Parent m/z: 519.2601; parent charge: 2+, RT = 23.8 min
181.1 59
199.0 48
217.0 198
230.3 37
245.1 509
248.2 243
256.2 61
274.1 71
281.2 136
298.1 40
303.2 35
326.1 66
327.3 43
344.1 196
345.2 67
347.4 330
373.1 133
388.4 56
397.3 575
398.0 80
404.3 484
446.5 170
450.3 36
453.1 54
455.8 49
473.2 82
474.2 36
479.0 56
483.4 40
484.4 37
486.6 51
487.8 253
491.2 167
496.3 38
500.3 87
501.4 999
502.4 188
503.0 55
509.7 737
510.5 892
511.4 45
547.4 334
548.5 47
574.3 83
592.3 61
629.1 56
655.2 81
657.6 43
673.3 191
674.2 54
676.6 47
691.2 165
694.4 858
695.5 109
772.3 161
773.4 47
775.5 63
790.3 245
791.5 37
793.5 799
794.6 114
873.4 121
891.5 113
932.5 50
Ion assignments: 248.2: y2 | 347.4: y3 | 547.4: y5 | 694.4: y6 | 793.5: y7 | 397.3: y7^2 | 245.1: b2 | 344.1: b3 | 491.2: b4 | 592.3: b5 | 691.2: b6 | 790.3: b7 | 891.5: b8 | 775.5: y7-H2O | 326.1: b3-H2O | 473.2: b4-H2O | 574.3: b5-H2O | 673.3: b6-H2O | 772.3: b7-H2O | 873.4: b8-H2O | 217.0: a2 | 510.5: precursor-H2O^2 | 548.5: y5 13C | 674.2: b6-H2O 13C | 695.5: y6 13C | 773.4: b7-H2O 13C | 791.5: b7 13C | 794.6: y7 13C
Interpretation: DEVM(+15.99)TVVTK (confidence 90%)
PTMs: oxidation on M4 | Elemental formula: C43H76N10O17S | Precursor mass error: -5.2 ppm | Share of listed intensity explained: 60% | Backbone bonds with an ion: 7 of 8 | Neutral mass: 1036.506 Da

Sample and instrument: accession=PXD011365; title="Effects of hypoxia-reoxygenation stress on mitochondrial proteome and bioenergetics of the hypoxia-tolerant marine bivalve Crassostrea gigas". Sample species: Magallana gigas. Recorded for this sample: material: gill mitochondria. The proteins were cleaved with trypsin. How were the ions fragmented? By CID. The fragment scans are low resolution (about ±0.5 m/z).